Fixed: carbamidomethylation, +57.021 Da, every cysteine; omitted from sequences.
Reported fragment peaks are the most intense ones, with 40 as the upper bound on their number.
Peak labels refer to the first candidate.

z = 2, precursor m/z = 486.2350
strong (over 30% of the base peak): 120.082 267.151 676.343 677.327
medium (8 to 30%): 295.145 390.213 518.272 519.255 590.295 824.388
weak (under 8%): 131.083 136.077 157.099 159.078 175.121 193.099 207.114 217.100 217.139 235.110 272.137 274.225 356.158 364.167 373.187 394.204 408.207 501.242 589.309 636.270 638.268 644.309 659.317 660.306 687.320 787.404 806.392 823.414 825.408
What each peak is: y6 (677.327) | immonium F (120.082) | a2 (267.151) | y5 (590.295) | y3 (390.213) | y7 (824.388) | b2 (295.145) | y4 (519.255) | y1 (175.121) | y7-H2O (806.392) | y6-NH3 (660.306) | y6-H2O (659.317) | y2-NH3 (272.137) | y4-H2O (501.242) | b3-H2O (364.167) | y3-NH3 (373.187) | internal SA-CO (131.083) | internal SA (159.078) | internal FS (235.110) | internal FS-CO (207.114) | internal FS-H2O (217.100)
Top hit: FFSAQ(+0.98)TNR (0.99)
Modified residues: deamidation on Q5
Molecular formula: C43H62N12O14
Theoretical neutral mass: 970.4508 Da
Precursor mass error: +4.7 ppm
Bond coverage: 6 of 7
From protein: Kallistatin (SERPINA4, P29622)
Protein positions: 387-394
Species: Homo sapiens
Observed mass: 970.455 Da

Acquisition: Sample origin: Homo sapiens. Proteins were proteolysed with trypsin. Frag. method: HCD.